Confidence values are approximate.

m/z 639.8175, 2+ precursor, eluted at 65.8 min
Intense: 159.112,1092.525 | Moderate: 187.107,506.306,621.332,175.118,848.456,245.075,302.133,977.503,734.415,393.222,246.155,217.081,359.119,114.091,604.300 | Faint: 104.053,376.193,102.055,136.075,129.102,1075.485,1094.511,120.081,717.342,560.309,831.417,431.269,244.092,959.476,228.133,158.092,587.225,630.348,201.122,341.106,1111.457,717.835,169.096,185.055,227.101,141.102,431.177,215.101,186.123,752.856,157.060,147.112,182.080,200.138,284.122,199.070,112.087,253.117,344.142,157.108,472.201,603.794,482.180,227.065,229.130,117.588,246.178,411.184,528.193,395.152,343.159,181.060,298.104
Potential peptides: {"SVDENLDLFAR": "high"}
Modified residues: none
Formula: C55H87N15O20
Theoretical neutral mass: 1277.6252 Da
Error: -3.7 ppm
Matched intensity: 82%
Cleavages seen: 9 of 10
Source protein: Glutamine--tRNA ligase (glnS, A0A0K2GIC4)
Protein positions: 153-163
Protein's organism: Nitrospira moscoviensis
Neutral mass: 1277.620 Da
Order not shown by the fragments: S1-V2
Assignments:
mz,ion
102.055,E immonium
112.087,R-NH3 immonium
120.081,F immonium
157.108,y1-H2O
158.092,y1-NH3
159.112,a2
169.096,b2-H2O
175.118,y1
187.107,b2
200.138,internal-NL-CO
215.101,internal-VD
217.081,internal-DE-CO
227.065,internal-DE-H2O
228.133,internal-NL
229.130,y2-NH3
244.092,internal-EN
245.075,internal-DE
246.155,y2
284.122,b3-H2O
302.133,b3
341.106,internal-DEN-H2O
343.159,internal-NLD
344.142,internal-VDE
359.119,internal-DEN
376.193,y3-NH3
393.222,y3
431.177,b4
472.201,internal-DENL
506.306,y4
528.193,b5-NH3
621.332,y5
734.415,y6
848.456,y7
977.503,y8
1092.525,y9

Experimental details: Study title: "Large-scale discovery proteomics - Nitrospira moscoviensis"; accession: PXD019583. Taxonomy: Nitrospira moscoviensis. Experimental condition: run type: fraction series; strain: M-1; genome: NZ_CP011801.1; material: cells; medium: NOB mineral salts medium with nitrite; setting: membrane bioreactor, steady state; extract: soluble protein fraction, high pH reversed-phase fractionated; fraction: high pH fraction 3. The protease used was trypsin. Instrument = Q Exactive.